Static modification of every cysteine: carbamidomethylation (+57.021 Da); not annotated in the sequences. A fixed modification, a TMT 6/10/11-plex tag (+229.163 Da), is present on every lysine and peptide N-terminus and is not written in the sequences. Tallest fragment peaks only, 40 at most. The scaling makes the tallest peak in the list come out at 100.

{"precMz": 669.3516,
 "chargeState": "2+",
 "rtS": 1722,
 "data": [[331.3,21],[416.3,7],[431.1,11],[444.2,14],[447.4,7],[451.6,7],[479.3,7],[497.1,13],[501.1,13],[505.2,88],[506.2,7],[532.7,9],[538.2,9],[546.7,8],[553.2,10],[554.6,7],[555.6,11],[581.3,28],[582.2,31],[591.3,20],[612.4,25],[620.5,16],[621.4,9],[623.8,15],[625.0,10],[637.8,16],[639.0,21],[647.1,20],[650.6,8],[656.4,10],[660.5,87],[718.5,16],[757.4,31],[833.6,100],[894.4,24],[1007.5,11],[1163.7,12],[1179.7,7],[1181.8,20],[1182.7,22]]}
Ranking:
1) TLHHDCVAR: almost certain, 99%
Mods: only the fixed ones
Molecular formula: C53[13C]4H93N18[15N]O16S
Share of listed intensity explained: 63%
Cleavages seen: 6 of 8
Species: Paratrimastix pyriformis
Measured neutral mass: 1336.689 Da
Order taken from the database: C6-A8
Fragment ions: 505.2 (y4) | 620.5 (y5) | 757.4 (y6) | 894.4 (y7) | 1007.5 (y8) | 331.3 (b1) | 444.2 (b2) | 581.3 (b3) | 718.5 (b4) | 833.6 (b5) | 1163.7 (b8) | 582.2 (b8²⁺) | 416.3 (a2) | 553.2 (a3) | 660.5 (prec-H2O²⁺) | 506.2 (y4 isotope) | 621.4 (y5 isotope)

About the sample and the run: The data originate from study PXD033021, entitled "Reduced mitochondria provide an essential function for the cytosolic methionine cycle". The biological material was derived from Paratrimastix pyriformis. Sample details: material: cells; tmt channels: differential centrifugation subcellular fractions (LOPIT). Cleavage enzyme: trypsin. The instrument was Orbitrap Fusion, and the fragmentation method was CID. Expect fragment mass errors of up to 0.5 m/z.